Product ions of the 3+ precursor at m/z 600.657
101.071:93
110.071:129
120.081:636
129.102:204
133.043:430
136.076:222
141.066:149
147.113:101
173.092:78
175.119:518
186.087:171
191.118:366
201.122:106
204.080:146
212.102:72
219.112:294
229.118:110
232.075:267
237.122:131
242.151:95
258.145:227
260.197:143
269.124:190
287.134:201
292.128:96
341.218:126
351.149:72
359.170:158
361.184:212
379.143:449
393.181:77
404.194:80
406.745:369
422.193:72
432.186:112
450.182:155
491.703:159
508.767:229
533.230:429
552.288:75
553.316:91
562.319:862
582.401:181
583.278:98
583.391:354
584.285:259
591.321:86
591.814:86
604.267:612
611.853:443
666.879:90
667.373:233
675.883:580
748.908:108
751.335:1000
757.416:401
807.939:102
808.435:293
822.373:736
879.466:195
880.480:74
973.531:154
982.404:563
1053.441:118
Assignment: GGATYQVPVDVRPERR 0.90
Mods: none
Share of listed intensity explained: 31%
Cleavages seen: 7 of 15
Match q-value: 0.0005
Ion assignments:
101.071:93 (imm. Q)
110.071:129 (n/a)
120.081:636 (n/a)
129.102:204 (n/a)
133.043:430 (n/a)
136.076:222 (imm. Y)
141.066:149 (n/a)
147.113:101 (n/a)
173.092:78 (n/a)
175.119:518 (y1)
186.087:171 (b3)
191.118:366 (n/a)
201.122:106 (n/a)
204.080:146 (n/a)
212.102:72 (n/a)
219.112:294 (n/a)
229.118:110 (n/a)
232.075:267 (n/a)
237.122:131 (n/a)
242.151:95 (n/a)
258.145:227 (n/a)
260.197:143 (n/a)
269.124:190 (b4-H2O)
287.134:201 (b4)
292.128:96 (n/a)
341.218:126 (n/a)
351.149:72 (n/a)
359.170:158 (n/a)
361.184:212 (n/a)
379.143:449 (n/a)
393.181:77 (n/a)
404.194:80 (n/a)
406.745:369 (y6++)
422.193:72 (n/a)
432.186:112 (b5-H2O)
450.182:155 (n/a)
491.703:159 (n/a)
508.767:229 (n/a)
533.230:429 (n/a)
552.288:75 (n/a)
553.316:91 (y9-H2O++)
562.319:862 (y9++)
582.401:181 (n/a)
583.278:98 (n/a)
583.391:354 (n/a)
584.285:259 (n/a)
591.321:86 (n/a)
591.814:86 (n/a)
604.267:612 (n/a)
611.853:443 (y10++)
666.879:90 (y11-H2O++)
667.373:233 (y11-NH3++)
675.883:580 (y11++)
748.908:108 (y12-NH3++)
751.335:1000 (n/a)
757.416:401 (y12++)
807.939:102 (y13++)
808.435:293 (n/a)
822.373:736 (n/a)
879.466:195 (n/a)
880.480:74 (n/a)
973.531:154 (n/a)
982.404:563 (n/a)
1053.441:118 (n/a)

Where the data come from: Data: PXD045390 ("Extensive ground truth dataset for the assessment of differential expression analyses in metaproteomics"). The peptides come from proteins digested with trypsin. Acquisition: HCD on Orbitrap Exploris 480.